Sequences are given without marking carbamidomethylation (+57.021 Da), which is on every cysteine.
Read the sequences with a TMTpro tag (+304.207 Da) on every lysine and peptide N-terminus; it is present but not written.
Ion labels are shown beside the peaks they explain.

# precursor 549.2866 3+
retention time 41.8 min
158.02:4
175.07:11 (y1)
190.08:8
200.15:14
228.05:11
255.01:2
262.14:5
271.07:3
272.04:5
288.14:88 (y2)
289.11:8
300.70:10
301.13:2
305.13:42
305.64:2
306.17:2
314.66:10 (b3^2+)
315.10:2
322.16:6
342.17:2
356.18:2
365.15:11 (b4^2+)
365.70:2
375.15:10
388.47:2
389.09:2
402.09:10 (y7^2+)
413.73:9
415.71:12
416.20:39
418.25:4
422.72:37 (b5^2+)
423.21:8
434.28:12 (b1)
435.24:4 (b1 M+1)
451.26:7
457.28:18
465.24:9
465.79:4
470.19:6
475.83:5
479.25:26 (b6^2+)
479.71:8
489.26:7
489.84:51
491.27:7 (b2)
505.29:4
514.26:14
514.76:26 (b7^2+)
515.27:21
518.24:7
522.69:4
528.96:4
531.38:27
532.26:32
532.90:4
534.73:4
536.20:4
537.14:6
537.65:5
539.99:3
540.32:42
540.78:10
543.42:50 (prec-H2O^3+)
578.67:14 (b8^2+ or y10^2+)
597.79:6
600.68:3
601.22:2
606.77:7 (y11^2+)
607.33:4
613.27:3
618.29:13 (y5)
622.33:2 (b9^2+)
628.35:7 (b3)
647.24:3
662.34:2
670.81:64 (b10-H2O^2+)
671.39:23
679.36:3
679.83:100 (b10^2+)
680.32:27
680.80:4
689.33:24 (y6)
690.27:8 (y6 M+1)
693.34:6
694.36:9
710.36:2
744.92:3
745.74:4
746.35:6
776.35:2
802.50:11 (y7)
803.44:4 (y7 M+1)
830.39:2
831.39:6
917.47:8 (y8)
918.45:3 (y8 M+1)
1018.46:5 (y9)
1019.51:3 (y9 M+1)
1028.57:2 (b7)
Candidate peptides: {"EGHTDLAQSDLR": "high"}
Modifications: only the fixed ones
Elemental formula: C62[13C]7H113N19[15N]2O25
Explained intensity: 47%
Bonds covered: 10 of 11
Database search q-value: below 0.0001
Protein: TerD domain-containing protein (KY5_5934c, A0A291QH69)
Protein positions: 119-130
Precursor neutral mass: 1644.838 Da
Residues whose order the peaks leave open: Q8-S9

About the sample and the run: Source organism: Streptomyces formicae. Experimental condition: material: whole-cell biomass; medium: SFM agar; time: 5 days growth. Protein cleavage by trypsin. Fragment spectra were generated by CID and measured on Orbitrap Eclipse. Fragments were measured at unit resolution, so match them within 0.5 m/z.